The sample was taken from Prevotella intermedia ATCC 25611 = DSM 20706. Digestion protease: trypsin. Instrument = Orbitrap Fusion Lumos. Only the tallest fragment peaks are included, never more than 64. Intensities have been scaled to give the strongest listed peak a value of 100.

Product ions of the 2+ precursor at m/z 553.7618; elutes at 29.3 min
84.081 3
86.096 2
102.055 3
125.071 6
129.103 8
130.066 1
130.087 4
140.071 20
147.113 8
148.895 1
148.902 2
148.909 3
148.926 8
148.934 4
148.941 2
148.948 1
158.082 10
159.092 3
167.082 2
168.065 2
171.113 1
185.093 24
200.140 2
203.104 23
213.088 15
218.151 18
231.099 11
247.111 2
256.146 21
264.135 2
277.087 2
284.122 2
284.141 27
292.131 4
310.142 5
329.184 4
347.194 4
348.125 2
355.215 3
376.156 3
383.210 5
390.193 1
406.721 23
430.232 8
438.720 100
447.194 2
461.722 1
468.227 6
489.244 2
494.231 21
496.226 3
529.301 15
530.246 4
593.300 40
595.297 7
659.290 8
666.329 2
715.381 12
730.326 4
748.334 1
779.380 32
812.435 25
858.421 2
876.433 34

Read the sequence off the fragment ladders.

Charge 2+ and m/z 553.7618 put the neutral mass of the precursor at 1105.509 Da.

From a start of water plus a proton (19.018), the y ions read from the C-terminal end:
y1 147.113: +128.095 = K
y2 218.151: +71.038 = A
y3 347.194: +129.043 = E
y4 494.231: +147.037 = M(+15.99)
y5 593.300: +99.069 = V
y6 779.380: +186.080 = W
y7 876.433: +97.053 = P
What remains between the final y ion and the whole peptide (MH+)? 230.08 = maybe E + T; order not shown

What the steps support is {230.08}PWVM[Oxidation]EAK; they leave the rest open.

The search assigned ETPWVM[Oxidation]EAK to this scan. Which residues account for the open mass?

ET accounts for the 230.08 gap (calc. 230.090).
The peptide's calculated mass is 1105.511 Da.

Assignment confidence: firm
Fragment matches:
y1	147.113
y2	218.151
y3	347.194
y4	494.231
y5	593.300
y6	779.380
y6++	390.193
y7	876.433
y7++	438.720
y8++	489.244
b2	231.099
y1-H2O	129.103
y1-NH3	130.087
y2-H2O	200.140
y3-H2O	329.184
y4-CH4SO	430.232
y5-CH4SO	529.301
y6-CH4SO	715.381
y7-CH4SO	812.435
y7-H2O	858.421
y7-CH4SO++	406.721
b2-H2O	213.088
b3-H2O	310.142
b4-H2O	496.226
b5-H2O	595.297
a1	102.055
a2	203.104
internal VM[Oxidation]	247.111
internal PW-CO	256.146
internal M[Oxidation]E	277.087
internal PW	284.141
internal M[Oxidation]EA	348.125
internal VM[Oxidation]E	376.156
internal PWV	383.210
internal VM[Oxidation]EA	447.194
internal PWVM[Oxidation]	530.246
internal PWVM[Oxidation]E	659.290
internal PWVM[Oxidation]EA	730.326
imm K-NH3	84.081
imm W	159.092